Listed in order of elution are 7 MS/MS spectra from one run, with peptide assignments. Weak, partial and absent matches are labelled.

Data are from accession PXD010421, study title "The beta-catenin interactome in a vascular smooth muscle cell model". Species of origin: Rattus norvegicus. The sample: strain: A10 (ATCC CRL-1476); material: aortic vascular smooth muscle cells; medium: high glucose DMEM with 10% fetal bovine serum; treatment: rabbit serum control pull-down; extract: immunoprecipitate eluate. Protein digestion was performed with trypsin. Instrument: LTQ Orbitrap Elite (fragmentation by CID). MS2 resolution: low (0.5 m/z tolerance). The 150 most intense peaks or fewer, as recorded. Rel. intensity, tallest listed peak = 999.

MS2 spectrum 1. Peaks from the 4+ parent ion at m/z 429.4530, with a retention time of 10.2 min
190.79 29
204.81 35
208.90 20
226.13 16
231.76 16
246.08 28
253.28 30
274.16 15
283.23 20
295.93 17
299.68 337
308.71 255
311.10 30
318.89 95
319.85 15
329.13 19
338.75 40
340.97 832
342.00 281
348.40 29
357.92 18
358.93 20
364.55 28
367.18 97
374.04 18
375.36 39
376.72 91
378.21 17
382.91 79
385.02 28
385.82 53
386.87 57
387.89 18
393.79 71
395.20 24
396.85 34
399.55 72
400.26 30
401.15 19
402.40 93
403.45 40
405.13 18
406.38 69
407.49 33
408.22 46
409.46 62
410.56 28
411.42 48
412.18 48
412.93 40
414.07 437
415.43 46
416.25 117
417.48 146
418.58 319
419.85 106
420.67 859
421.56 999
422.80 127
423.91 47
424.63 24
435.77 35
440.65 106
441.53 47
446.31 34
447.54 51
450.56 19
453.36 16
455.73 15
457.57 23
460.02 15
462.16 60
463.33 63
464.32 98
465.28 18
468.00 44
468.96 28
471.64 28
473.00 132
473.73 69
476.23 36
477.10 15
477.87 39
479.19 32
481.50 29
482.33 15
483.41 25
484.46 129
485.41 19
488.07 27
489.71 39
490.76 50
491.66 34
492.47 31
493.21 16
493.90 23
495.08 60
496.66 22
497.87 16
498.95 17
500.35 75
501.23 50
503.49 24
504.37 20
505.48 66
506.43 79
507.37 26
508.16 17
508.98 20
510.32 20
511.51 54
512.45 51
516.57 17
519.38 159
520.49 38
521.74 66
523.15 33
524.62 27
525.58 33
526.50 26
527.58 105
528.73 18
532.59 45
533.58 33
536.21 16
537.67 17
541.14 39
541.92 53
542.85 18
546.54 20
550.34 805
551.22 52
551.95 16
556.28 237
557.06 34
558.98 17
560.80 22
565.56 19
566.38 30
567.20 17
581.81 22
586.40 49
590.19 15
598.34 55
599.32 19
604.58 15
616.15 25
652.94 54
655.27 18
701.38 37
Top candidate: unassigned

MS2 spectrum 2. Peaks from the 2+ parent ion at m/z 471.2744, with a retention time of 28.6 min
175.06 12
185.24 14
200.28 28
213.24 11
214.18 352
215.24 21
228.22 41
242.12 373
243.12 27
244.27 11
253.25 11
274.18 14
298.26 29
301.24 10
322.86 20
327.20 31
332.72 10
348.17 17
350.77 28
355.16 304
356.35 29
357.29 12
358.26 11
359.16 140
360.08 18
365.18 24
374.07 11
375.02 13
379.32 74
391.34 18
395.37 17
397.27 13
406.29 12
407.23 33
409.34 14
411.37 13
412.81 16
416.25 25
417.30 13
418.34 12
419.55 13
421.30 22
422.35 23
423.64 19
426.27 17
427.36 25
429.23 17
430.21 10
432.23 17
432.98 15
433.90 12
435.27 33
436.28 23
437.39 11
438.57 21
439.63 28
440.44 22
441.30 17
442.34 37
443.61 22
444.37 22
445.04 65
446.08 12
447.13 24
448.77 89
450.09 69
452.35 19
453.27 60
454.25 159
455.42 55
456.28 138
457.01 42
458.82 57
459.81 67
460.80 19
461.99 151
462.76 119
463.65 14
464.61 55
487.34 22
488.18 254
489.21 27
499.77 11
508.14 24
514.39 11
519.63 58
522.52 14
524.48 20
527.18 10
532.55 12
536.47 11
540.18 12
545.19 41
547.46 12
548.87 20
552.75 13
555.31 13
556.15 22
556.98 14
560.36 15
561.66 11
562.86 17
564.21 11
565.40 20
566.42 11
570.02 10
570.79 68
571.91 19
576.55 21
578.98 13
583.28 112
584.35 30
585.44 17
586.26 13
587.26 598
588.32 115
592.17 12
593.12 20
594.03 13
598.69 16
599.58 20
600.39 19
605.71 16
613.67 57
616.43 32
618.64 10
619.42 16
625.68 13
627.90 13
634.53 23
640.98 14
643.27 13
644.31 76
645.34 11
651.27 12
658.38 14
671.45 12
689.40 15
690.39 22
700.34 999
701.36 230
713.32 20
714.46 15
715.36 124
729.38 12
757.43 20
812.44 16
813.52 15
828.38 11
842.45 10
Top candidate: [+57.0215]-ALIVEPSR
Certainty: moderate
Ion assignments: 359.16 y3; 488.18 y4; 587.26 y5; 700.34 y6; 242.12 b2; 355.16 b3; 454.25 b4; 583.28 b5; 214.18 a2; 327.20 a3; 461.99 parent-H2O++; 356.35 b3 isotope; 360.08 y3 isotope; 455.42 b4 isotope; 489.21 y4 isotope; 584.35 b5 isotope; 588.32 y5 isotope; 701.36 y6 isotope

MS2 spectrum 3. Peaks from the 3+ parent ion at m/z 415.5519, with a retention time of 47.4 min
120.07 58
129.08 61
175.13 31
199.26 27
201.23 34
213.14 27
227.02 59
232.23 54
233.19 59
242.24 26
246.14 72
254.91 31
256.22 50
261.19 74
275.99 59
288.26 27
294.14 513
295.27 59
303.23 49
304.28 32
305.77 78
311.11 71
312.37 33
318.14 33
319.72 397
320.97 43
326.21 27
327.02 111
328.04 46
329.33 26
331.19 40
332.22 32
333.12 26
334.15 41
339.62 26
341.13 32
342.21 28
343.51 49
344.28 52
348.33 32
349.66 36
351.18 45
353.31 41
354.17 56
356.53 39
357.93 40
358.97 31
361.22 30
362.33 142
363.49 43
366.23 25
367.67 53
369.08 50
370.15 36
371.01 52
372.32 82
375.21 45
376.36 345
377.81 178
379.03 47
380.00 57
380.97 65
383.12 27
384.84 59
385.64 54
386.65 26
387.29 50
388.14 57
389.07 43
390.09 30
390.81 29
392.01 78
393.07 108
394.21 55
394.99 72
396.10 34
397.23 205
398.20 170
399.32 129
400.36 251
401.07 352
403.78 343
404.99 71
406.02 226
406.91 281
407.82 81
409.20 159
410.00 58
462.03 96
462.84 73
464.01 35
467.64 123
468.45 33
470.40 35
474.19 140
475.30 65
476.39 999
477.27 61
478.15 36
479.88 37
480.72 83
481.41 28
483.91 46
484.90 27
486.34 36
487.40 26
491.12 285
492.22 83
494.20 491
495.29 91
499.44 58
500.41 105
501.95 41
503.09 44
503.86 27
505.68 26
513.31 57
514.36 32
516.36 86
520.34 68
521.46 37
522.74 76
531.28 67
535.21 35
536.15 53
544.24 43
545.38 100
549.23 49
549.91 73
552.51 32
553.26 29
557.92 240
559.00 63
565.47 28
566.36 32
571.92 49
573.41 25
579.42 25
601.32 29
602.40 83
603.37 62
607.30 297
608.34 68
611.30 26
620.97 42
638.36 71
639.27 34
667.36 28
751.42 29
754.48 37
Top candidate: [+57.0215]-KMSSM[+15.9949]SLLFK
Certainty: weak
Alternatives: KM[+57.0215]SSM[+15.9949]SLLFK [very weak]
These differ only in where the modification sits.
Ion assignments, assuming the first: 294.14 y2; 607.30 y5; 377.81 y6++; 491.12 b4; 319.72 b5++; 476.39 b8++; 474.19 b4-NH3; 492.22 b4 isotope; 608.34 y5 isotope

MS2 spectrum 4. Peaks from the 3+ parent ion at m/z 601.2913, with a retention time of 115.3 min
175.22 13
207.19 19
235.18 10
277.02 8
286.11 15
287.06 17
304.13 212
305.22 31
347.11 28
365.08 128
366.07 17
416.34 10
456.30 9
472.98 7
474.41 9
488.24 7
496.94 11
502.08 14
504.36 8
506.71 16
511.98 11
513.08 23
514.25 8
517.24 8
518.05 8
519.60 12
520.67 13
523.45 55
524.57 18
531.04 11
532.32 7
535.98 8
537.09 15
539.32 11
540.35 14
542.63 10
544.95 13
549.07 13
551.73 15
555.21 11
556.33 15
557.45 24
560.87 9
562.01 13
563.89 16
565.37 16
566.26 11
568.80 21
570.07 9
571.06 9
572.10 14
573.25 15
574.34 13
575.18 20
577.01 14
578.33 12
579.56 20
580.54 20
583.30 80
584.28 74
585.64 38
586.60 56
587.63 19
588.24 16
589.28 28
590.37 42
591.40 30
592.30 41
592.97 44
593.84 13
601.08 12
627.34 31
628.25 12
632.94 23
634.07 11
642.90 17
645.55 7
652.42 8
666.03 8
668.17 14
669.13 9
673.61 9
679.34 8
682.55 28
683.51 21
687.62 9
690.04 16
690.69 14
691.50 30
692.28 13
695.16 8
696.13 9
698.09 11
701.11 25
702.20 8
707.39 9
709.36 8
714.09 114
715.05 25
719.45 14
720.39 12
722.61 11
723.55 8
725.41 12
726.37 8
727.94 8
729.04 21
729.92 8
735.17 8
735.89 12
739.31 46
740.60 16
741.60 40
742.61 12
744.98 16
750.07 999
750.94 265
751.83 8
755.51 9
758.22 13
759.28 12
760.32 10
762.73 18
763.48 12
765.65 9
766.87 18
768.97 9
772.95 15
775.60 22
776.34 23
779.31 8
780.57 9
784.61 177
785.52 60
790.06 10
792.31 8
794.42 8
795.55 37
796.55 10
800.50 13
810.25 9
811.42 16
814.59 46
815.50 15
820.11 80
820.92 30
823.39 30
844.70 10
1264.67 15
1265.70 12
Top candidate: YAWQGVALLPFVDER with a calcium ion in place of two protons (+37.947 Da) (unlocalised)
Certainty: strong
Ion assignments: 304.13 y2; 627.34 y11++; 691.50 y12++; 784.61 y13++; 820.11 y14++; 776.34 b7; 750.07 b13++; 814.59 b14++; 589.28 b5-NH3

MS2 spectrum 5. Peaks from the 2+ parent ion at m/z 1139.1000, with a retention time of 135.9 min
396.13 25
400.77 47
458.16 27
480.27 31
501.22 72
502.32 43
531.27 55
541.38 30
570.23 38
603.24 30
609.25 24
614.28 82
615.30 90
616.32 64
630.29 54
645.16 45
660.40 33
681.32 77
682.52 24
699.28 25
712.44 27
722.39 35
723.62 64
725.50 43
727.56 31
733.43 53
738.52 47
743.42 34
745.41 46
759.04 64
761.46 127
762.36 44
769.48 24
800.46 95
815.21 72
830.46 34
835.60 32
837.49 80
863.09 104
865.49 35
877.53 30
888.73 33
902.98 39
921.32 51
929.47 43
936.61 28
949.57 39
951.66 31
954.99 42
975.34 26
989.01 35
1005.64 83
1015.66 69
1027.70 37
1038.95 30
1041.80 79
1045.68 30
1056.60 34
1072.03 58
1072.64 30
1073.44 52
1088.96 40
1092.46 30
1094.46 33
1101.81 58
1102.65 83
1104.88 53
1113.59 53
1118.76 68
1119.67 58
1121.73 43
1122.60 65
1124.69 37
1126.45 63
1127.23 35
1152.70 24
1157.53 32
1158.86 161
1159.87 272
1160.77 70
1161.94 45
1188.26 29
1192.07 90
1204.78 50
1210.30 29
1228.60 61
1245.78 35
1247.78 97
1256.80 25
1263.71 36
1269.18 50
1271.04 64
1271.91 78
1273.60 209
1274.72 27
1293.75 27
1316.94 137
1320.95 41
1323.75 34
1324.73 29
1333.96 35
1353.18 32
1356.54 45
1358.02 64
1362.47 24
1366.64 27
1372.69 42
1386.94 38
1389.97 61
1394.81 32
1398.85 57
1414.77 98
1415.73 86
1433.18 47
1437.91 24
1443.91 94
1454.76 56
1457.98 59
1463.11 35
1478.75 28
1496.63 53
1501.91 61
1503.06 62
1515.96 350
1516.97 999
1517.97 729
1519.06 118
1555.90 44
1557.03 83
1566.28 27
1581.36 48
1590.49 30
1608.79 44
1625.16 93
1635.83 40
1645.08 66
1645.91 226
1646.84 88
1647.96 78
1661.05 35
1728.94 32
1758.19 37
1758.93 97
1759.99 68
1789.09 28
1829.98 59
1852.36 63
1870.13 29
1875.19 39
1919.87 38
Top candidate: EGFNALEPFLPILISN[+0.9840]YNPK
Certainty: very weak
Alternatives: EGFNALEPFLPILISNYN[+0.9840]PK [very weak]
These differ only in where the modification sits.
Ion assignments, assuming the first: 949.57 y8; 1159.87 y10; 1516.97 y13; 1645.91 y14; 1758.93 y15; 761.46 b7; 1005.64 b9; 1118.76 b10; 1045.68 y9-NH3; 501.22 b5-H2O; 614.28 b6-H2O; 615.30 b6-NH3; 743.42 b7-H2O; 1625.16 b15-NH3; 733.43 a7; 830.46 a8; 762.36 b7 isotope; 1119.67 b10 isotope; 1160.77 y10 isotope; 1517.97 y13 isotope; 1646.84 y14 isotope; 1759.99 y15 isotope

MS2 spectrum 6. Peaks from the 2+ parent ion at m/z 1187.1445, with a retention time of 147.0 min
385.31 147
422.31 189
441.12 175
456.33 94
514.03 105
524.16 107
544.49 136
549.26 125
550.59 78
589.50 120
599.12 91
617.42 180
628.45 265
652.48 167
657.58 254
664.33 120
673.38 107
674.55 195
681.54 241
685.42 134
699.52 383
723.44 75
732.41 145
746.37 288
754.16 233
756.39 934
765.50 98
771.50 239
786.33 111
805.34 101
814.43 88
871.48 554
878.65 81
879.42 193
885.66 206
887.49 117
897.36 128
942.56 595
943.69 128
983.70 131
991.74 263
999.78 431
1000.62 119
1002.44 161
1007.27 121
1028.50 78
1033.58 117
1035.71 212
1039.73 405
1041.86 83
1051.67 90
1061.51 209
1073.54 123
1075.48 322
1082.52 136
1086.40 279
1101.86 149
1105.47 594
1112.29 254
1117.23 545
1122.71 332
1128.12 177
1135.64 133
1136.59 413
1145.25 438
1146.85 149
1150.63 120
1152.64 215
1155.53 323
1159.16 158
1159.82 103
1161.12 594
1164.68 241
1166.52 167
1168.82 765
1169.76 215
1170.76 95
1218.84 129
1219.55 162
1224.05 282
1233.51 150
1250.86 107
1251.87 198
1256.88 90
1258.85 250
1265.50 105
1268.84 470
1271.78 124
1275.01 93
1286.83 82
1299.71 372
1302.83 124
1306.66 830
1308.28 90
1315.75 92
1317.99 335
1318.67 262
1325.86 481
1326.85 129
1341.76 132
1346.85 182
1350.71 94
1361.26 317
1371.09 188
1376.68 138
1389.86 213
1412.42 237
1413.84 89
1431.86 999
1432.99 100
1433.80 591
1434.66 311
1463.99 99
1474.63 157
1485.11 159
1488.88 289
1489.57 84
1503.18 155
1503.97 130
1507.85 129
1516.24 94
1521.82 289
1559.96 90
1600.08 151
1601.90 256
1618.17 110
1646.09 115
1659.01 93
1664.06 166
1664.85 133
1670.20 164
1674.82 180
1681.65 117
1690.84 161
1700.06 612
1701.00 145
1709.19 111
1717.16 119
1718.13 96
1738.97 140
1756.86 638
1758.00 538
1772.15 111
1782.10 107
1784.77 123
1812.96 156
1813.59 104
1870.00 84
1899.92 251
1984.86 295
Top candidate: TAAFLLPILSQIYADGPGE[+57.0215]ALR
Certainty: moderate
Ion assignments: 699.52 y6; 756.39 y7; 871.48 y8; 942.56 y9; 1105.47 y10; 1218.84 y11; 1346.85 y12; 1433.80 y13; 1756.86 y16; 1870.00 y17; 1136.59 y21++; 617.42 b6; 1155.53 b11; 1268.84 b12; 1431.86 b13; 1674.82 b16; 1772.15 b17; 1250.86 b12-H2O; 1251.87 b12-NH3; 1413.84 b13-H2O; 589.50 a6; 943.69 y9 isotope; 1432.99 b13 isotope; 1434.66 y13 isotope; 1758.00 y16 isotope

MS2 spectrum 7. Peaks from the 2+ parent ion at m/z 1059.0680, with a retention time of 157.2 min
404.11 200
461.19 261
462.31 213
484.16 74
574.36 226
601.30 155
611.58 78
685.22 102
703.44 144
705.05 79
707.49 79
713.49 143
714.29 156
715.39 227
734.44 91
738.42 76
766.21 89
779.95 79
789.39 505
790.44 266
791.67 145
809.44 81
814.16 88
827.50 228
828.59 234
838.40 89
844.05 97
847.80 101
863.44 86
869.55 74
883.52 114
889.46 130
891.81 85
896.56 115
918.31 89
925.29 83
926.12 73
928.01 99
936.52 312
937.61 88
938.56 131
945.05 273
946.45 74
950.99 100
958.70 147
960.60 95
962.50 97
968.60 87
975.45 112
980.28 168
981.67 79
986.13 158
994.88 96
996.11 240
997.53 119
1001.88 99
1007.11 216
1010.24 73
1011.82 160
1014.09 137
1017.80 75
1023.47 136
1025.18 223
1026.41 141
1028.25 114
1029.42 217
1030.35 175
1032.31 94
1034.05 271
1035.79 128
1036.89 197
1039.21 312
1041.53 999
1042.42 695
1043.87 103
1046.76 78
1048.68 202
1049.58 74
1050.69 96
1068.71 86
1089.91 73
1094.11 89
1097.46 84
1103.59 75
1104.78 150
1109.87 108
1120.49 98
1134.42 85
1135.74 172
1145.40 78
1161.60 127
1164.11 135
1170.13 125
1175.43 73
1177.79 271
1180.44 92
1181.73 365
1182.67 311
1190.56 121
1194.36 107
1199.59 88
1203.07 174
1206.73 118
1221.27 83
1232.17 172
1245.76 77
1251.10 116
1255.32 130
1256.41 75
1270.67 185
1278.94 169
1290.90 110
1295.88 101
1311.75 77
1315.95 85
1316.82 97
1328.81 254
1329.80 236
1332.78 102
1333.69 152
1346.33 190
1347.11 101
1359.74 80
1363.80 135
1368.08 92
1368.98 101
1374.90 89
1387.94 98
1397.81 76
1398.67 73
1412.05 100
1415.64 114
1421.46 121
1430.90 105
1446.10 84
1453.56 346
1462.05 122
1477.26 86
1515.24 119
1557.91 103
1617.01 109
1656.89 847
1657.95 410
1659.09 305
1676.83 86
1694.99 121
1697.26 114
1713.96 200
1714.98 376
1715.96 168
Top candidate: [+57.0215]-DVTEVLILQLFSQIGPC[+57.0215]K
Certainty: moderate
Ion assignments: 404.11 y3; 461.19 y4; 574.36 y5; 789.39 y7; 936.52 y8; 1177.79 y10; 601.30 b5; 827.50 b7; 1068.71 b9; 1181.73 b10; 1328.81 b11; 1656.89 b14; 1713.96 b15; 484.16 b4-H2O; 809.44 b7-H2O; 1311.75 b11-NH3; 1397.81 b12-H2O; 790.44 y7 isotope; 937.61 y8 isotope; 1182.67 b10 isotope; 1329.80 b11 isotope; 1398.67 b12-H2O isotope; 1657.95 b14 isotope